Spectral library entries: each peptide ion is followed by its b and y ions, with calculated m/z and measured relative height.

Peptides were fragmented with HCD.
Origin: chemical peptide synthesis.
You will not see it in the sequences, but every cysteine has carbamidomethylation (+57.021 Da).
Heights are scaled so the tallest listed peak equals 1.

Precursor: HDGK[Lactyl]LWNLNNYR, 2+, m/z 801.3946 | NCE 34
175.119 0.32 <y1>, 253.093 0.92 <b2>, 310.115 0.12 <b3>, 338.182 0.07 <y2>, 452.225 0.07 <y3>,
510.231 0.49 <b4>, 566.268 0.17 <y4>, 623.315 0.28 <b5>, 679.352 0.16 <y5>, 793.395 0.42 <y6>,
809.394 0.08 <b6>, 923.437 0.06 <b7>, 979.474 0.78 <y7>, 1036.521 0.04 <b8>, 1092.558 0.61 <y8>,
1150.564 0.03 <b9>, 1292.675 0.15 <y9>, 1349.696 1.00 <y10>, 1464.723 0.69 <y11>

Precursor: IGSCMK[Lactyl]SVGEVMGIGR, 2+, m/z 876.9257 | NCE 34
171.113 0.06 <b2>, 175.119 0.14 <y1>, 232.140 0.21 <y2>, 258.145 0.05 <b3>, 345.224 0.02 <y3>,
402.246 0.19 <y4>, 533.286 0.18 <y5>, 549.216 0.08 <b5>, 632.355 0.17 <y6>, 761.397 0.10 <y7>,
818.419 0.74 <y8>, 917.487 0.37 <y9>, 1004.519 1.00 <y10>, 1204.635 0.52 <y11>, 1335.676 0.24 <y12>

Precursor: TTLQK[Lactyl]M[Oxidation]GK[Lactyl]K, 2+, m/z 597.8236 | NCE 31
147.113 0.50 <y1>, 203.103 1.00 <b2>, 316.187 0.05 <b3>, 347.229 0.09 <y2>, 404.250 0.43 <y3>,
440.234 0.24 <y6 2+>, 444.245 0.11 <b4>, 496.776 0.48 <y7 2+>, 547.300 0.06 <y8 2+>, 551.286 0.50 <y4>,
644.361 0.07 <b5>, 751.402 0.94 <y5>, 848.418 0.01 <b7>, 879.460 0.65 <y6>, 992.544 0.65 <y7>,
1048.534 0.01 <b8>, 1093.592 0.07 <y8>

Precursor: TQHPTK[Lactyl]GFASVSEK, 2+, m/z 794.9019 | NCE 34
147.113 0.12 <y1>, 230.114 0.05 <b2>, 363.187 0.13 <y3>, 367.172 0.28 <b3>, 611.819 0.06 <y11 2+>,
620.325 0.06 <y6>, 680.349 0.11 <y12 2+>, 765.389 1.00 <b6>, 824.415 0.05 <y8>, 1024.531 0.04 <y9>,
1040.516 0.05 <b9>, 1125.579 0.05 <y10>, 1222.631 0.37 <y11>, 1226.616 0.04 <b11>, 1359.690 0.05 <y12>